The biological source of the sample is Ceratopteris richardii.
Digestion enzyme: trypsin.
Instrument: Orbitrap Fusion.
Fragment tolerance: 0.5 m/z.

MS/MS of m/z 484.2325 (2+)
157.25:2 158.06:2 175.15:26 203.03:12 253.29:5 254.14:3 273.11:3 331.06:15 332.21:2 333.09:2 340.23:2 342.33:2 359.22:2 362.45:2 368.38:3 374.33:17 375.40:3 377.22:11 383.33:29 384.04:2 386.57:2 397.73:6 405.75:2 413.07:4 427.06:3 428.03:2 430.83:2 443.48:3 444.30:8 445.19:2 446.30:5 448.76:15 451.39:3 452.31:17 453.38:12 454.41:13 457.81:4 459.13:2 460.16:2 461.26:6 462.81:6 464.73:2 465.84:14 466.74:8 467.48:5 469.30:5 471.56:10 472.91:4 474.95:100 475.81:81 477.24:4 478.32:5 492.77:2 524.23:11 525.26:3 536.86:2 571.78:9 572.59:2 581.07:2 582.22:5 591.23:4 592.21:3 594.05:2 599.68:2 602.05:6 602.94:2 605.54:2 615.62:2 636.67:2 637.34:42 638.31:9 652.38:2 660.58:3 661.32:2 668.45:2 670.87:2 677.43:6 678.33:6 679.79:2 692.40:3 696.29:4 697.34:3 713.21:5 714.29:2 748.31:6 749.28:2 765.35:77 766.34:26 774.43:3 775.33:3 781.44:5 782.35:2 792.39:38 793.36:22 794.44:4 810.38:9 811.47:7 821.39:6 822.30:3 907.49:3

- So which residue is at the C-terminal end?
  Lysine (K).

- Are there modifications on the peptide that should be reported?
  Yes. Reportable: oxidation on M5.

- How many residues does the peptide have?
  It has 8 residues.

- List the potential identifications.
  AMQLM[Oxidation]TEK
Match probability: 0.99

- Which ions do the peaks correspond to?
  377.22 (y3), 524.23 (y4), 637.34 (y5), 765.35 (y6), 383.33 (y6++), 448.76 (y7++), 203.03 (b2), 331.06 (b3), 444.30 (b4), 591.23 (b5), 692.40 (b6), 821.39 (b7), 748.31 (y6-NH3), 374.33 (y6-H2O++), 175.15 (a2), 474.95 (p-H2O++), 445.19 (b4 M+1), 525.26 (y4 M+1), 638.31 (y5 M+1), 749.28 (y6-NH3 M+1), 766.34 (y6 M+1), 822.30 (b7 M+1)